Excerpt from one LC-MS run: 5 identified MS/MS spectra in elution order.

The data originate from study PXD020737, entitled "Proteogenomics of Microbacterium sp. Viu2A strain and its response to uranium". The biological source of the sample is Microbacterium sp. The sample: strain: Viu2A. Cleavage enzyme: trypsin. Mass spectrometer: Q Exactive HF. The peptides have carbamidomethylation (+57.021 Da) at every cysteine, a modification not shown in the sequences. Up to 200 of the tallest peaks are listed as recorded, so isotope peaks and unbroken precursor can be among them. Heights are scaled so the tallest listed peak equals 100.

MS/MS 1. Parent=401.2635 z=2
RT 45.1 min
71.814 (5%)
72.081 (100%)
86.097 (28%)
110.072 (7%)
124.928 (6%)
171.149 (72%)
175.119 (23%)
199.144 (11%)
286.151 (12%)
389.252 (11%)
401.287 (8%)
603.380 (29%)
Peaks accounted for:
y1 +R 175.119
y3 +IT 389.252
y5 +TL 603.380
b2 +VV 199.144
a2 171.149
imm. V 72.081
imm. L/I 86.097
Peptide: VVTLITR
Assignment confidence: good
Modifications: none
Calculated monoisotopic mass: 800.5120 Da
Explained intensity: 88%

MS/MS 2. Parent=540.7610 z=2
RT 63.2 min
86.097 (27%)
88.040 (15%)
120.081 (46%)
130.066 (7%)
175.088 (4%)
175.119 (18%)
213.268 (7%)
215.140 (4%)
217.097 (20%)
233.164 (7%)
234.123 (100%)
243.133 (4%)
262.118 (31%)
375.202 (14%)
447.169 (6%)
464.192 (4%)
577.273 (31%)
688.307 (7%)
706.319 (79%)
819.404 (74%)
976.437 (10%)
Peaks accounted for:
y1 +R 175.119
y3 +CE 464.192
y4 +L 577.273
y5 +E 706.319
y6 +I 819.404
b2 +NF 262.118
b3 +I 375.202
y3-NH3 447.169
y5-H2O 688.307
a2 234.123
int(IE-CO) 215.140
int(IE) 243.133
imm. L/I 86.097
imm. F 120.081
Peptide: NFIELCER
Assignment confidence: firm
Modifications: only the fixed ones
Calculated monoisotopic mass: 1079.5070 Da
Explained intensity: 86%

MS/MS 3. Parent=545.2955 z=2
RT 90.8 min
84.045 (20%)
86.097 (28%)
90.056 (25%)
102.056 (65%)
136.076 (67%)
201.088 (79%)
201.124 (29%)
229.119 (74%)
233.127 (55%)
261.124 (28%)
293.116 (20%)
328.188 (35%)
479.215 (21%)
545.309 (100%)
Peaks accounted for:
y1 +A 90.056
y4 +PYE 479.215
b2 +VE 229.119
b3 +V 328.188
y2-H2O 201.088
a2 201.124
int(PY-CO) 233.127
int(PY) 261.124
int(YE) 293.116
imm. E-H2O 84.045
imm. L/I 86.097
imm. E 102.056
imm. Y 136.076
Peptide: VEVVLAPYEA
Assignment confidence: good
Modifications: none
Calculated monoisotopic mass: 1088.5754 Da
Explained intensity: 85%

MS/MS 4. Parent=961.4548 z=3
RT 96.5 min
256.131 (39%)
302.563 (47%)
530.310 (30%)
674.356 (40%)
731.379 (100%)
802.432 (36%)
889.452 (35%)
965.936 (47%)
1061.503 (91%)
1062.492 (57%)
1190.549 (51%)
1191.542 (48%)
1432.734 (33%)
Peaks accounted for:
y5 530.310
y7 +GS 674.356
y8 +G 731.379
y9 +A 802.432
y10 +S 889.452
y12 +GD 1061.503
y13 +E 1190.549
y13 isotope 1191.542
Peptide: DCTSKDPSISEIFLVEGDSAGGSAVQGR
Assignment confidence: good
Modifications: only the fixed ones
Calculated monoisotopic mass: 2881.3400 Da
Explained intensity: 66%

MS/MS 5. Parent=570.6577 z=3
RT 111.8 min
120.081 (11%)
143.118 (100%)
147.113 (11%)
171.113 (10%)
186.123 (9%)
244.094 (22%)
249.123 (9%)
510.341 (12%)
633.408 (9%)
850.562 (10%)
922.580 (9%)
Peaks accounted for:
y1 +K 147.113
y4 +HLL 510.341
y8 850.562
b2 +GI 171.113
a2 143.118
int(EN) 244.094
imm. F 120.081
Peptide: GIENVEFAAGLVHLLK
Assignment confidence: good
Modifications: none
Calculated monoisotopic mass: 1708.9512 Da
Explained intensity: 83%